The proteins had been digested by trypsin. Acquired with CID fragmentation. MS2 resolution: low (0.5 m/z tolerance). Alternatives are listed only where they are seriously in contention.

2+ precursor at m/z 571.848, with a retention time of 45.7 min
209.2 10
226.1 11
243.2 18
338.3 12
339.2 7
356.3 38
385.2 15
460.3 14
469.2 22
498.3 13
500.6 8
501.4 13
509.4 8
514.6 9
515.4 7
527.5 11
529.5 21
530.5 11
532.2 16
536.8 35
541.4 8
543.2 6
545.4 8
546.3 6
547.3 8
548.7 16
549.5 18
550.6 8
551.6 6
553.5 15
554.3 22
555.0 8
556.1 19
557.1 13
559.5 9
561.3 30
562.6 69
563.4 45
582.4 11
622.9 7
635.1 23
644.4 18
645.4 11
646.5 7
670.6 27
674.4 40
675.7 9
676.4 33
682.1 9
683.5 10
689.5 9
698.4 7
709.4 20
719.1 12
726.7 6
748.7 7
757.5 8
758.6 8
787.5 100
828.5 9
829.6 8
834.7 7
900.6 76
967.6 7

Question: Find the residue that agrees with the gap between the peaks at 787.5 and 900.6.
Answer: That is a gap of 113.1, so it matches leucine or isoleucine (L/I) (residue mass 113.1).

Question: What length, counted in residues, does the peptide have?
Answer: Residues: 10.

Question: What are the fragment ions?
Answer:
- y4, 460.3
- y5, 561.3
- y6, 674.4
- y7, 787.5
- y8, 900.6
- b2, 243.2
- b3, 356.3
- b5, 582.4
- b6, 683.5
- b2-17, 226.1
- b3-18, 338.3
- prec-18^2+, 562.6

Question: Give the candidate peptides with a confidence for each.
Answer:
1. NKIILTGLDR [99%]

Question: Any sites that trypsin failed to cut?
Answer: Missed cleavage count: 1; located after K2.

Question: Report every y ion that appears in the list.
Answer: y4, y5, y6, y7 and y8.

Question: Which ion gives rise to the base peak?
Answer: The peak at m/z 787.5 is assigned to y7, which represents the last 7 residues (ILTGLDR), charge 1+.

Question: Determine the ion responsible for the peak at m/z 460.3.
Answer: It is y4 at m/z 460.3: the last 4 residues (GLDR), charge 1+.